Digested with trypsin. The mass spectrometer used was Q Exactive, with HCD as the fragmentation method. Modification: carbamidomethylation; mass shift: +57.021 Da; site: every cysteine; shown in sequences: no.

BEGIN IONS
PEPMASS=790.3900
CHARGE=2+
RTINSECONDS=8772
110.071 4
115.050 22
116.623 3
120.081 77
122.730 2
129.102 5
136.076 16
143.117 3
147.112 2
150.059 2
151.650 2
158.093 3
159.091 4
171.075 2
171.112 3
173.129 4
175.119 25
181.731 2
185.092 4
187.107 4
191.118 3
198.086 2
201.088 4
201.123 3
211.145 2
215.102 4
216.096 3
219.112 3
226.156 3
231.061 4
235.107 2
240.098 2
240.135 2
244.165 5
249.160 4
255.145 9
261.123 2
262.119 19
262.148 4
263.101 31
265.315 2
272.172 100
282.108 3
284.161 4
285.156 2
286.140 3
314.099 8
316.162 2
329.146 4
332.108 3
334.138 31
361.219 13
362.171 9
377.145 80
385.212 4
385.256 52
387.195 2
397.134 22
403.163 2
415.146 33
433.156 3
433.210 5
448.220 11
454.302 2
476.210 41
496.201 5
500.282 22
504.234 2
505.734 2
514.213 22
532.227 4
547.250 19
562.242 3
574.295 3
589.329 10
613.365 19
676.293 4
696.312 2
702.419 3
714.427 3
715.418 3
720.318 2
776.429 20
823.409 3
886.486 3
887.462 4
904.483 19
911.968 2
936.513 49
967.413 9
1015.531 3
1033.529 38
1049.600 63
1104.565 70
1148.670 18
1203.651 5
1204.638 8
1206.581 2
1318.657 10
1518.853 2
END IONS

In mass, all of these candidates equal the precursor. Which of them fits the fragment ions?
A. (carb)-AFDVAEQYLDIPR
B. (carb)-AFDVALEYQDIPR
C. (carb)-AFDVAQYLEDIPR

A fits best. Series b and y, matched ions: 17 for A, 13 for B and 13 for C.

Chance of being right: 90%
Fragment assignments: 115.05: b1, 120.08: imm F, 136.08: imm Y, 143.12: int. VA-CO, 158.09: y1-NH3, 171.11: int. VA, 175.12: y1, 187.11: int. DV-CO, 201.09: int. AE, 211.15: int. IP, 215.10: int. DV, 235.11: int. FD-CO, 255.15: y2-NH3, 262.12: b2, 263.10: int. FD, 272.17: y2, 286.14: int. DVA, 329.15: int. AEQ, 362.17: int. FDV, 377.15: b3, 385.26: y3, 433.21: int. FDVA, 448.22: a4, 476.21: b4, 500.28: y4, 547.25: b5, 613.37: y5, 676.29: b6, 776.43: y6, 887.46: y7-NH3, 904.48: y7, 967.41: b8, 1033.53: y8, 1104.57: y9, 1318.66: y11